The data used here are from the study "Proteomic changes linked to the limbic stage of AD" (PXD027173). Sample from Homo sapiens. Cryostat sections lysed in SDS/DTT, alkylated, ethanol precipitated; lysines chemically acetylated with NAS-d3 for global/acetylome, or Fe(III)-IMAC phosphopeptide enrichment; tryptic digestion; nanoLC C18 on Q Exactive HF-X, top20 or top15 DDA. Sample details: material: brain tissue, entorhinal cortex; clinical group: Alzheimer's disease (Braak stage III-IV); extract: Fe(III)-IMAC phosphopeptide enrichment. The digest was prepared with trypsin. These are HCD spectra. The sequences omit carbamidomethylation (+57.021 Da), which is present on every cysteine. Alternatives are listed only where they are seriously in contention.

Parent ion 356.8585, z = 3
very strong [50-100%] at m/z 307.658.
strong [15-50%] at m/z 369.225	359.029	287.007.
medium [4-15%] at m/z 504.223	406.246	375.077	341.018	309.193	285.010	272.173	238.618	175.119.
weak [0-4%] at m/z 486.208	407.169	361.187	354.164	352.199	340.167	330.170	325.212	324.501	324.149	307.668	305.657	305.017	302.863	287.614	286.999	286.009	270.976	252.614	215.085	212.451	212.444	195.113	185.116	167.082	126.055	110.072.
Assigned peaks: 175.119 (y1), 185.116 (y3^2), 252.614 (b4^2), 272.173 (y2), 309.193 (b3-H3PO4), 352.199 (y3-NH3), 369.225 (y3), 406.246 (b4-H3PO4), 407.169 (b3), 486.208 (b4-H2O), 504.223 (b4)
Shortlist:
- KT[+79.9663]PPPVPPR	almost certain, 98%
Modifications: phosphorylation on T2
Calculated mass: 1067.5529 Da
Mass error: +0.7 ppm
Matched intensity: 25%
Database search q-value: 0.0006
Measured neutral mass: 1067.554 Da